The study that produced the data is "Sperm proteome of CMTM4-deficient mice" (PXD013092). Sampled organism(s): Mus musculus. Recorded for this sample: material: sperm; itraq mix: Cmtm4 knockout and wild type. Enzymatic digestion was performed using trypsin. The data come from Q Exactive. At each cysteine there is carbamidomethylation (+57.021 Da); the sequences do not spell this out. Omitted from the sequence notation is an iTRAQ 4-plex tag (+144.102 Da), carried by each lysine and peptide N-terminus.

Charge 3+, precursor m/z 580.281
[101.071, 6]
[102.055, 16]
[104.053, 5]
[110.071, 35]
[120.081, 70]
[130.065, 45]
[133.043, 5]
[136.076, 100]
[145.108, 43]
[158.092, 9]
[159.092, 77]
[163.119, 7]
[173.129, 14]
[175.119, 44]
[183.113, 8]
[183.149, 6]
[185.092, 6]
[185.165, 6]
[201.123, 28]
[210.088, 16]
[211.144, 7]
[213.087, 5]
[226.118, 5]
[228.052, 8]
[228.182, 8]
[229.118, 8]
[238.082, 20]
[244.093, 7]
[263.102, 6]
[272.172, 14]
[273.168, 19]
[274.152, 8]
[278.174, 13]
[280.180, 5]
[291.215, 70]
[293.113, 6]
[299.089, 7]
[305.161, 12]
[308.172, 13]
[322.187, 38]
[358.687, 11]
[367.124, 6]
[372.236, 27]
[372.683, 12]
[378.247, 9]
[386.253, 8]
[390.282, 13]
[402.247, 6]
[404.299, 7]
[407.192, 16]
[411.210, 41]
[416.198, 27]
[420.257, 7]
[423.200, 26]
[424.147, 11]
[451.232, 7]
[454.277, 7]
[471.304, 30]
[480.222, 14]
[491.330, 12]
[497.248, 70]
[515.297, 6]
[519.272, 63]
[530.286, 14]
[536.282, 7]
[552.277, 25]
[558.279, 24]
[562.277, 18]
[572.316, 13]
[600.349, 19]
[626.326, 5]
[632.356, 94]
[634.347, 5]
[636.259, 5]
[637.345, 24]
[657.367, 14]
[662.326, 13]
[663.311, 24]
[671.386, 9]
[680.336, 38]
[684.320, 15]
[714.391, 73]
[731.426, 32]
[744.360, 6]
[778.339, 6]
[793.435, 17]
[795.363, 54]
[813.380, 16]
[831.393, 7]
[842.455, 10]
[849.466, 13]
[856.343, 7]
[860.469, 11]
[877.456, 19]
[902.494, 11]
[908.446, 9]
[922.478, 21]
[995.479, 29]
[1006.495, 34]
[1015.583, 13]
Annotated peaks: 175.119 y1, 322.187 y2, 451.232 y3, 226.118 y3^2, 552.277 y4, 680.336 y5, 795.363 y6, 908.446 y7, 995.479 y8, 274.152 b1, 411.210 b2, 558.279 b3, 744.360 b4, 372.683 b4^2, 831.393 b5, 416.198 b5^2, 158.092 y1-NH3, 305.161 y2-NH3, 662.326 y5-H2O, 663.311 y5-NH3, 778.339 y6-NH3, 813.380 b5-H2O, 407.192 b5-H2O^2, 530.286 a3, 101.071 immonium Q, 102.055 immonium E, 110.071 immonium H, 120.081 immonium F, 159.092 immonium W, 145.108 tag ion
Likeliest peptide: EHFWSIDQTEFR
Est. probability: 99%
Competing matches: -
Modifications: only the fixed ones
Elemental formula: C77[13C]3H111N20[15N]O23
Protein: Myoferlin (Myof, Q69ZN7)
Taxon: Mus musculus
Precursor neutral mass: 1737.821 Da